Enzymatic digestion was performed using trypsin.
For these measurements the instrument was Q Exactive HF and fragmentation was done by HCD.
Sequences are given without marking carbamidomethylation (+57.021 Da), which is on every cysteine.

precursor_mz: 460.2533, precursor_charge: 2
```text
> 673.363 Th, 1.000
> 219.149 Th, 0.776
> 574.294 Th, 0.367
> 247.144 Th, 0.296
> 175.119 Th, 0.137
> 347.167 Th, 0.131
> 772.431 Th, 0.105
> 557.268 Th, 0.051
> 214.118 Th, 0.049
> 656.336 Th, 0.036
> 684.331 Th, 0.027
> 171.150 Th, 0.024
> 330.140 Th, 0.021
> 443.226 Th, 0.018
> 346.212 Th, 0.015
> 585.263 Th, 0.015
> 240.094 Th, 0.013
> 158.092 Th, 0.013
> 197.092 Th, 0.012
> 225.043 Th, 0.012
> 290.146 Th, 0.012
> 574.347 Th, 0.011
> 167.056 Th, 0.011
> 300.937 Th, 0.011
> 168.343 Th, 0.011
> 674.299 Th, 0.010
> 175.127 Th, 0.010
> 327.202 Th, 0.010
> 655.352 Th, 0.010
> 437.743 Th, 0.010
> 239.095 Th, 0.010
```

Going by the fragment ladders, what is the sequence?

The 2+ precursor at m/z 460.2533 corresponds to a neutral mass of 918.492 Da.

y series from the C-terminal end, starting value H2O + H+ (19.018):
y1 175.119: +156.101 = R
y2 290.146: +115.027 = D
y3 347.167: +57.021 = G
y5 574.294: +227.127 = a gap consistent with A + R, or L/I + N, or Q + V
y6 673.363: +99.069 = V
y7 772.431: +99.068 = V
Interval from the last y ion to the full peptide (MH+): 147.07 = F

From a start of one proton (1.007), the b ions read from the N-terminal end:
b2 247.144: +246.137 = a gap consistent with F + V
b3 346.212: +99.068 = V

Result: FVV<227.127>GDR, incomplete where a mass is shown.

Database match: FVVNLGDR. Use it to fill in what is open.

NL weighs 227.127, for the gap of 227.127.
Whole peptide: calculated 918.492 Da, measured 918.492.

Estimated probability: 99%
Ions assigned: 673.36 -> y6, 219.15 -> a2, 574.29 -> y5, 247.14 -> b2, 175.12 -> y1, 347.17 -> y3, 772.43 -> y7, 557.27 -> y5-NH3, 214.12 -> int(VN), 656.34 -> y6-NH3, 330.14 -> y3-NH3, 443.23 -> b4-NH3, 346.21 -> b3, 158.09 -> y1-NH3, 290.15 -> y2, 327.20 -> int(VNL), 655.35 -> y6-H2O